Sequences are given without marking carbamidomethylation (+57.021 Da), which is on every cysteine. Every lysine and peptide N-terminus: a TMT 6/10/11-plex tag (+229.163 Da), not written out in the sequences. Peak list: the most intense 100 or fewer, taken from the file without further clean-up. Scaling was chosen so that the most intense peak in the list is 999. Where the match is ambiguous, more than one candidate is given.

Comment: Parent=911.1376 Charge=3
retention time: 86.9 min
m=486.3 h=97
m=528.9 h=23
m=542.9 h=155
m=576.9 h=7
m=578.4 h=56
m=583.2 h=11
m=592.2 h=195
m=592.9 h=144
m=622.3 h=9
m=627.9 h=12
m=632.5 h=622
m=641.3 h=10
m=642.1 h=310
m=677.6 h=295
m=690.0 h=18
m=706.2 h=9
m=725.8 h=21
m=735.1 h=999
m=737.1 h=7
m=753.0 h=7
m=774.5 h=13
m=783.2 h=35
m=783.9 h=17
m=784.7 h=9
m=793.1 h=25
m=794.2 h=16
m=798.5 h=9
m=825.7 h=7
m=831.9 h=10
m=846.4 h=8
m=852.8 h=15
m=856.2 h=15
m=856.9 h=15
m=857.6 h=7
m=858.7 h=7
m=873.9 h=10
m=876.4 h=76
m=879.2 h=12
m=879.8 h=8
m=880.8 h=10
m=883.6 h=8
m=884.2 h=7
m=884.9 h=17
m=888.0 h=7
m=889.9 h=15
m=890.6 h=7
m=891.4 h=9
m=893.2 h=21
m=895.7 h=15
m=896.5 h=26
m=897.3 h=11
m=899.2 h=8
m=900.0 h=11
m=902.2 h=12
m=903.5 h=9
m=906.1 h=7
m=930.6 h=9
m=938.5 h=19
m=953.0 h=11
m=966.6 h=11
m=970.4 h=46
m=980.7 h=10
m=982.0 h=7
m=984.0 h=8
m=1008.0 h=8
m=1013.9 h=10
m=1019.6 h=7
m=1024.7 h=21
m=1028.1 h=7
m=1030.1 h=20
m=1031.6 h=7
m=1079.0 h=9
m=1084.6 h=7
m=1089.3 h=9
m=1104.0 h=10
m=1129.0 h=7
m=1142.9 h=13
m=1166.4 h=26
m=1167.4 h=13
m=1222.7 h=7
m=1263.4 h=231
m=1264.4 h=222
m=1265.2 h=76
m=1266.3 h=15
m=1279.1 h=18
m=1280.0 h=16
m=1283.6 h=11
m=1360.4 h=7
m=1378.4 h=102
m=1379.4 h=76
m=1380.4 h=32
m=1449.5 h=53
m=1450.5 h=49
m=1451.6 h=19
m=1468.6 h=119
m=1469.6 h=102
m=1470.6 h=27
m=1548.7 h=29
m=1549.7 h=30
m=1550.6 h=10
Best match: IAAHSFDLVVADPPYLSEECLR (0.99)
Formula: C120[13C]4H192N29[15N]O37S | Error: +0.7 ppm | Cleavages seen: 8 of 21 | From protein: EEF1A lysine methyltransferase 1 (Eef1akmt1, Q9CY45) | Taxon: Mus musculus | Precursor neutral mass: 2730.391 Da
Peak annotations:
793.1	y6
1166.4	y9
1263.4	y10
632.5	y10^2+
1378.4	y11
1449.5	y12
1548.7	y13
486.3	b7^2+
542.9	b8^2+
592.2	b9^2+
642.1	b10^2+
677.6	b11^2+
1468.6	b12
735.1	b12^2+
783.2	b13^2+
970.4	b16^2+
794.2	y6 isotope
1167.4	y9 isotope
1264.4	y10 isotope
1379.4	y11 isotope
1450.5	y12 isotope
1469.6	b12 isotope
1549.7	y13 isotope

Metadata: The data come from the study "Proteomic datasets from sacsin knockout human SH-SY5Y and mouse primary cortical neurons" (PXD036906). The sample derives from Mus musculus. Proteins were cut into peptides with trypsin. Precursors were fragmented using CID. Expect fragment mass errors of up to 0.5 m/z.